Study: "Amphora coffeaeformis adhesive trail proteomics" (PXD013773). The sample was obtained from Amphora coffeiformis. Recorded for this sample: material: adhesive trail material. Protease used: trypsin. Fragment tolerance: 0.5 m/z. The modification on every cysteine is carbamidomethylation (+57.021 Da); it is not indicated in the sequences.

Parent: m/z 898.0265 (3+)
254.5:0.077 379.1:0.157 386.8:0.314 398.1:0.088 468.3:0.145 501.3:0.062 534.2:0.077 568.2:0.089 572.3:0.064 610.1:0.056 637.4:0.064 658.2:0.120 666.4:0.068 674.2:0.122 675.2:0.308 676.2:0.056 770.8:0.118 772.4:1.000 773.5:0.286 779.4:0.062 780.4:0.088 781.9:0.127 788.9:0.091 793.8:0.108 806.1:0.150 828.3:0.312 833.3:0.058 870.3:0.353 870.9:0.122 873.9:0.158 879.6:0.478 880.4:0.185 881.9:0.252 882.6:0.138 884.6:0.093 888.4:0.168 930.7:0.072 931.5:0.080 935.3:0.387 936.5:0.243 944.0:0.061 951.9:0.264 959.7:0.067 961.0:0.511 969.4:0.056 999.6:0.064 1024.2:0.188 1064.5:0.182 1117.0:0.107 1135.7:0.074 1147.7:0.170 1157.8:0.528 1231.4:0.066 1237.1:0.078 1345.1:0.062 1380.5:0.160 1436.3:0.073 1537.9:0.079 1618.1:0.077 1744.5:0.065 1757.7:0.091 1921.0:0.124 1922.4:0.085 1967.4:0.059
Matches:
1. FACPGGGPGEGEDGGPDAEYPNCEPR	90%
Molecular formula: C111H158N32O43S2; Error: -0.9 ppm; Share of listed intensity explained: 61%; Backbone bonds with an ion: 10 of 25; Source protein: VWFD domain-containing protein (A0A516EZ43); Measured neutral mass: 2691.058 Da; Peptide ends: one end was not made by the enzyme; Residues whose order the peaks leave open: F1-C3, P4-E10, G11-E12, P16-D17, N22-R26
Ions assigned:
b3	379.1
y6^2+	386.8
y7^2+	468.3
y9^2+	568.2
b6-H2O	572.3
y5-NH3	658.2
y11^2+	674.2
y5	675.2
y5 13C	676.2
y6	772.4
y6 13C	773.5
b17^2+	779.4
y14^2+	788.9
b19-H2O^2+	870.3
b19^2+	879.6
y16^2+	881.9
y7	935.3
y7 13C	936.5
b20-H2O^2+	951.9
b20^2+	961.0
b11-H2O	969.4
y8	1064.5
y9	1135.7
y23^2+	1157.8
b13	1231.4
b19	1757.7